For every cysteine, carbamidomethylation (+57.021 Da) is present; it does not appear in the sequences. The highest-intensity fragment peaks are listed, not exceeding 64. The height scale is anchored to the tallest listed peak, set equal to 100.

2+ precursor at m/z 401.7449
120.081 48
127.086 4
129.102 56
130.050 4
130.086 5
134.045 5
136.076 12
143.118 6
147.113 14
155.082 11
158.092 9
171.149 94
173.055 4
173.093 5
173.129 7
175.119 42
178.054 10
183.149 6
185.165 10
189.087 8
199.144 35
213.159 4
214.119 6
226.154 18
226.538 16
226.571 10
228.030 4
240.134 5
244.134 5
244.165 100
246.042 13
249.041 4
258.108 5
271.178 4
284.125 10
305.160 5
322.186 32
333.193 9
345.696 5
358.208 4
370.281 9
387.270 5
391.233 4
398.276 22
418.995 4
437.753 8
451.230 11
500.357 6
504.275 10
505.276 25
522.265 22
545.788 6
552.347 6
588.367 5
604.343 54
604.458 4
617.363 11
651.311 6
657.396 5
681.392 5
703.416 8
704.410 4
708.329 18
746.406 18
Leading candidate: VVVGGFPK
How sure: 99%
Theoretical neutral mass: 801.4749 Da
Intensity explained: 50%
Bond coverage: 6 of 7
From protein: Type II secretory pathway, component PulD (Ferpe_1676, H9UDZ1)
Organism: Fervidobacterium pennivorans
Neutral mass: 801.475 Da
Peptide ends: one end was not made by the enzyme
Matched peaks: {"y1": 147.113, "y2": 244.165, "y3": 391.233, "y5": 505.276, "y6": 604.343, "y7": 703.416, "b2": 199.144, "y1-H2O": 129.102, "y1-NH3": 130.086, "y2-H2O": 226.154, "a2": 171.149, "int VGG": 214.119, "immonium F": 120.081}

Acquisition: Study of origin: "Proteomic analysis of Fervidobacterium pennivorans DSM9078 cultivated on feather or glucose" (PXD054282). The sample under study is from Fervidobacterium pennivorans DSM 9078. Experimental condition: strain: DSM 9078; genome: CP003260. Enzyme used for proteolysis: trypsin. MS used: Orbitrap Exploris 480.